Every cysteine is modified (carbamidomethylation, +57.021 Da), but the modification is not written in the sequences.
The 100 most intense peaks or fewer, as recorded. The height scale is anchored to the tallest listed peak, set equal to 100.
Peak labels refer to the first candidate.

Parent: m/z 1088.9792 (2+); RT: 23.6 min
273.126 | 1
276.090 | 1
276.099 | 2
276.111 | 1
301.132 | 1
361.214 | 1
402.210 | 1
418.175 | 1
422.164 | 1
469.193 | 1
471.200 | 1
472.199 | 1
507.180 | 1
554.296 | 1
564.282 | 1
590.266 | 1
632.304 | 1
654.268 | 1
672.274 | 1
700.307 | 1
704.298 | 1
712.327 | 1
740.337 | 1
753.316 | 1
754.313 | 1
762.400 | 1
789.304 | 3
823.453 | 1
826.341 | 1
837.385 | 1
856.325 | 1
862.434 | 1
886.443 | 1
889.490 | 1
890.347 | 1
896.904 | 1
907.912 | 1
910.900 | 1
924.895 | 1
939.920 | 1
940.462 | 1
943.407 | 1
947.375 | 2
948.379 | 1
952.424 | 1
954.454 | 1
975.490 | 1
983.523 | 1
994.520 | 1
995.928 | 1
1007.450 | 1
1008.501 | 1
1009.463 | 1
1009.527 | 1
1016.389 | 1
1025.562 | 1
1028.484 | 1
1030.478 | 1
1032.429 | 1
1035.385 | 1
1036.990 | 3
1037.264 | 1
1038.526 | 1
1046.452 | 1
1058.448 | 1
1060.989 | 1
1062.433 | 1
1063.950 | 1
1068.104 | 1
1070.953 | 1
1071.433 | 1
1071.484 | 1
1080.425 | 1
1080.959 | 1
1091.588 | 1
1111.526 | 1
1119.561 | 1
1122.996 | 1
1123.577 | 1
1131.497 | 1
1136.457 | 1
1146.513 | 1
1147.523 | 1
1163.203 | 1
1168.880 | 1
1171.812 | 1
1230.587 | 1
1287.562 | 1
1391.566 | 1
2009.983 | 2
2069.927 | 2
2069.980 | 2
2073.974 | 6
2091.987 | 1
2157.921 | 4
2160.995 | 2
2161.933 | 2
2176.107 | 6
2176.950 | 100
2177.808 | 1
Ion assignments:
276.10 → y2 +PC
789.30 → y7
890.35 → y8 +T
947.38 → y9 +G
1046.45 → y10 +V
418.18 → b4
1032.43 → b10
1131.50 → b11 +V
1287.56 → b13 +VG
948.38 → y9 M+1
Top candidate: VCSAPCSGNVVVGTPNACAPC
Estimated confidence: 0.60
Other possibilities: another sequence or form [0.40]
Precursor neutral mass: 2175.944 Da

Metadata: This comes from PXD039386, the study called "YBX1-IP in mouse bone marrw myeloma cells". This one is from Mus musculus. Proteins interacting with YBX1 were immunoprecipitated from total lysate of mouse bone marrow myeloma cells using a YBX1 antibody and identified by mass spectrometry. Sample conditions: material: bone marrow myeloma cells; treatment: immunoprecipitation with anti-YBX1 antibody; extract: YBX1 immunoprecipitate, in-gel trypsin digest. The digestion used trypsin. Setup: Q Exactive HF, CID.